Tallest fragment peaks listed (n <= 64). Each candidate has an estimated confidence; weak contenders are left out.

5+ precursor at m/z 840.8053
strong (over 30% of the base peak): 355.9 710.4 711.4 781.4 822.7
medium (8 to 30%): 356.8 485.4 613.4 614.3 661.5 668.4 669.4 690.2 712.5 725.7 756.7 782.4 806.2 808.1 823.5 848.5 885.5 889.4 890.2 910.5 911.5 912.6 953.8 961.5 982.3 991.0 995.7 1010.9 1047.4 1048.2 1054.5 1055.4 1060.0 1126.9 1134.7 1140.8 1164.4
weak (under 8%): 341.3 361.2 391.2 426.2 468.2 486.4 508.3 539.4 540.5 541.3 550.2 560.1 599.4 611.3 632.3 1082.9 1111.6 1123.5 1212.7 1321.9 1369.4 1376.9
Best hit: NPFNKPNIETGENHN[Deamidated]GQSISNENDVKPISIEAPQ[Deamidated]FYR
Match probability: 0.20
Also possible: N[Deamidated]PFNKPNIETGENHNGQSISNENDVKPISIEAPQ[Deamidated]FYR, probability 0.15; NPFN[Deamidated]KPNIETGENHNGQSISNENDVKPISIEAPQ[Deamidated]FYR, probability 0.10; NPFNKPN[Deamidated]IETGENHNGQSISNENDVKPISIEAPQ[Deamidated]FYR, probability 0.10
Same sequence; the site is what is uncertain.
Assignments (top candidate):
- 341.3: b3-18
- 468.2: y3-17
- 485.4: y3
- 486.4: y3 iso1
- 614.3: y4
- 661.5: y11^2+
- 711.4: y5
- 712.5: y5 iso1
- 782.4: y6
- 889.4: y15^2+
- 911.5: y7
- 912.6: y7 iso1
- 1047.4: b19^2+
- 1054.5: b9 or y18^2+
- 1111.6: y9
- 1212.7: b11
- 1321.9: y11

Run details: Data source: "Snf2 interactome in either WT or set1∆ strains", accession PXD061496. Origin (species): Saccharomyces cerevisiae. Enzyme: trypsin. Instrument | Orbitrap Fusion. Fragments were measured at unit resolution, so match them within 0.5 m/z.